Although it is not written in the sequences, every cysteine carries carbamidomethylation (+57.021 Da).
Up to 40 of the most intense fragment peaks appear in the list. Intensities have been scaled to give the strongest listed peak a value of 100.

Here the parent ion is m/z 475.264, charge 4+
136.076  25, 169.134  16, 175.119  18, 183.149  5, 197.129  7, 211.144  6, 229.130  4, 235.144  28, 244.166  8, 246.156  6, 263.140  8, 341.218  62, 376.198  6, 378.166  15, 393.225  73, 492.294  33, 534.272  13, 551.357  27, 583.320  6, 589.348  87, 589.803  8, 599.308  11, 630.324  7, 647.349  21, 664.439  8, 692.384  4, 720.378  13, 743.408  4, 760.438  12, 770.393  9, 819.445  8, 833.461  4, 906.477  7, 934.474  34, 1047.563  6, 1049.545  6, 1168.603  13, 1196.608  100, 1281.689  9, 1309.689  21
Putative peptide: YVDVHRPLSEIPVFAR
Certainty: 99%
Modifications: none
Molecular formula: C88H136N24O23
Monoisotopic mass: 1897.0210 Da
From protein: alpha-glucosidase (SMACR_08406, A0A8S8ZKS2)
Order not fixed by the main ion series: Y1-V2, V4-R6, P7-E10
Peaks accounted for: 1196.608 [b10], 589.348 [y5], 393.225 [y3], 492.294 [y4], 235.144 [a2], 136.076 [imm Y], 1309.689 [b11], 175.119 [y1], 169.134 [PV-28 internal], 378.166 [b3], 1281.689 [a11], 770.393 [b6], 589.803 [b10-18^2+], 263.140 [b2], 197.129 [PV internal], 246.156 [y2], 376.198 [y3-17], 1049.545 [b9-18], 211.144 [PL internal], 183.149 [PL-28 internal], 229.130 [y2-17]
Looks chimeric with: NKYQILLPLPPK, 3+, precursor 475.29. Ions: 244.166 [y2], 341.218 [y3], 551.357 [y5], 647.349 [b5], 664.439 [y6], 760.438 [b6]

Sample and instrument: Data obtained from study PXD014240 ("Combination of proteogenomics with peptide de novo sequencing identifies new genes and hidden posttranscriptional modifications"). This sample is of Sordaria macrospora origin. Sample details: strain: R19027 (wild type); genotype: wild type; genome: PRJNA391581; material: mycelium; time: 7 days; medium: BMM liquid medium; method: trypsin digestion, pH 8. The protease used was trypsin.